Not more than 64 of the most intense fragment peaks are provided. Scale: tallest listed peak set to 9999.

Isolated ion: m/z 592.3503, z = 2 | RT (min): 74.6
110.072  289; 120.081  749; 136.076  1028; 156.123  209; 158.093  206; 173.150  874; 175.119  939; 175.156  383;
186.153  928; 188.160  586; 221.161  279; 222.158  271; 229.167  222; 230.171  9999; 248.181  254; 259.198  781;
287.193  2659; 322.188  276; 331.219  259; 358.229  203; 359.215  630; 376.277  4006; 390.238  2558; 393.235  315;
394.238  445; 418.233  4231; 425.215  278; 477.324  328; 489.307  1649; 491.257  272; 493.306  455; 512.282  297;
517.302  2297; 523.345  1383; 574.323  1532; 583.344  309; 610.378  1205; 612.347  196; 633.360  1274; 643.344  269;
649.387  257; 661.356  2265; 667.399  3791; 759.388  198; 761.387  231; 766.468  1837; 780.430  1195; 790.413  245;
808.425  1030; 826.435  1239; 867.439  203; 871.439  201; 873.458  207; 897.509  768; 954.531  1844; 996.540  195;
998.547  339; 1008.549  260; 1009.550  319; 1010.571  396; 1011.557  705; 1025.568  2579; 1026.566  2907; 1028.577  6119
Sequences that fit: {"(tmt)-GMVGSFK(tmt)": "99%"}
Modifications: a TMT 6/10/11-plex tag on the N-terminus and a TMT 6/10/11-plex tag on K7; Molecular formula: C48[13C]8H92N10[15N]2O13S; Theoretical neutral mass: 1182.6837 Da; Precursor mass error: +2.0 ppm; Share of listed intensity explained: 62%; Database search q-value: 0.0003; Organism: Saccharomyces cerevisiae; Order not shown by the fragments: none
Fragment matches: 120.081 (Imm-F); 230.171 (cleaved tag); 259.198 (a1); 287.193 (b1); 376.277 (y1); 390.238 (a2); 418.233 (b2); 489.307 (a3); 517.302 (b3); 523.345 (y2); 574.323 (b4); 583.344 (precursor-H2O++); 610.378 (y3); 633.360 (a5); 643.344 (b5-H2O); 649.387 (y4-H2O); 661.356 (b5); 667.399 (y4); 766.468 (y5); 780.430 (a6); 790.413 (b6-H2O); 808.425 (b6); 897.509 (y6)

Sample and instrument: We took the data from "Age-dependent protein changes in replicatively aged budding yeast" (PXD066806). The biological material was derived from Saccharomyces cerevisiae. The study asks which nuclear proteins change in abundance in the earliest stages of replicative aging in budding yeast. Nuclei from young daughter cells (about 0-2 generations) and moderately aged mother cells (about 6-7 generations) from mini-chemostat aging devices were compared by TMT proteomics, with 5 biological replicates per group multiplexed together. Recorded for this sample: strain: BY4743 (diploid); material: isolated nuclei. Protein cleavage by trypsin. Data were collected on Q Exactive.